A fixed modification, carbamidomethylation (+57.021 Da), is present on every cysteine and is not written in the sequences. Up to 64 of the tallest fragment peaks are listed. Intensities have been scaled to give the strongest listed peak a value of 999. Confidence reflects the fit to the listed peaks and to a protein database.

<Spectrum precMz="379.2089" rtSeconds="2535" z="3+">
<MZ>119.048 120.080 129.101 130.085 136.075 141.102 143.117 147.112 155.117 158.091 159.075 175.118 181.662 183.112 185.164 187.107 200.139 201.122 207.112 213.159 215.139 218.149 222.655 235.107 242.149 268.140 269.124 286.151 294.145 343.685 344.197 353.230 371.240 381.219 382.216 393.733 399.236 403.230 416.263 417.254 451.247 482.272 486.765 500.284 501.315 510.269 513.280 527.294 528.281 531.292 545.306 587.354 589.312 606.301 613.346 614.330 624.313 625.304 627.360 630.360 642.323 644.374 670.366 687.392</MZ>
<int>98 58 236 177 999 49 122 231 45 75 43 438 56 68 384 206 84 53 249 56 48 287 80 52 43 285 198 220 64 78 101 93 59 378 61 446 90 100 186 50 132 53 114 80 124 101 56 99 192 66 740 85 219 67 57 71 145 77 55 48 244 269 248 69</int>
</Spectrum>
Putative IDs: {"ERIENIYAK": "99%"}
Calculated monoisotopic mass: 1134.6033 Da
Precursor error: +1.4 ppm
Bond coverage: 7 of 8
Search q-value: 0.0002
Residues whose order the peaks leave open: E1-R2
Labelled peaks: y1 = 147.112 | y2 = 218.149 | y3 = 381.219 | b2 = 286.151 | b3 = 399.236 | b4 = 528.281 | b5 = 642.323 | y1-H2O = 129.101 | y1-NH3 = 130.085 | y2-H2O = 200.139 | y2-NH3 = 201.122 | b2-H2O = 268.140 | b2-NH3 = 269.124 | b3-NH3 = 382.216 | b4-H2O = 510.269 | b5-H2O = 624.313 | b5-NH3 = 625.304 | a3 = 371.240 | a4 = 500.284 | a5 = 614.330 | int(RIEN) = 513.280 | imm(Y) = 136.075

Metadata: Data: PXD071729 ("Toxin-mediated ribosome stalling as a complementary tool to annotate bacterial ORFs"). The sample originates from Mycobacterium tuberculosis H37Rv. The protease used was trypsin. The data come from Orbitrap Eclipse.